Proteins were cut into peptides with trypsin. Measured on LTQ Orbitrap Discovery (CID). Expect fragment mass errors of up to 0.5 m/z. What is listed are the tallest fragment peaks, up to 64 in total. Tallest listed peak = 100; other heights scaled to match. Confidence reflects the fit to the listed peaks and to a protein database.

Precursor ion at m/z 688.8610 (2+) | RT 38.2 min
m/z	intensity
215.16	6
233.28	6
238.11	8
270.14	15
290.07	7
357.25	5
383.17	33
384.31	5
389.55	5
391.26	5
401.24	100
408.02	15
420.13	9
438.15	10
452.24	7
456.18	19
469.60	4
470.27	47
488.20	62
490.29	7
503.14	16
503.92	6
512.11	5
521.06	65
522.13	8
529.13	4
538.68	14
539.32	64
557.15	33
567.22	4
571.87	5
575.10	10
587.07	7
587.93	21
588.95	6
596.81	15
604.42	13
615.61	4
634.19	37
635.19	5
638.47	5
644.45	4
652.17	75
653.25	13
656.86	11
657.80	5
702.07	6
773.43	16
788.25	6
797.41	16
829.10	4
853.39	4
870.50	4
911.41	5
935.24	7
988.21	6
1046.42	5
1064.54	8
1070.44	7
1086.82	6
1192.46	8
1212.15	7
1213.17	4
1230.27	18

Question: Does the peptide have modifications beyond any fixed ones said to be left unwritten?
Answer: Yes, report oxidation on M5 and methylation on E11.

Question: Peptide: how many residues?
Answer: Peptide length = 12 residues.

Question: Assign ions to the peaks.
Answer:
290.07,y(2) +E(me)K
490.29,y(4) +TV
604.42,y(5) +N
1064.54,y(9)
1192.46,y(10) +Q
596.81,y(10) 2+
773.43,b(7)
1046.42,y(9)-H2O
587.93,y(10)-H2O 2+
870.50,b(8)-NH3
1070.44,b(10)-NH3

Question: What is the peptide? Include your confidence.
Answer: ALQEM(ox)LANTVE(me)K (90%)

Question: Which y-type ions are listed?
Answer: y2, y4, y5, y9 and y10.

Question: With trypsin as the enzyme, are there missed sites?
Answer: The peptide contains none.

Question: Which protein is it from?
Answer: Ryanodine receptor 2 (Ryr2, E9Q401), residues 77 to 88.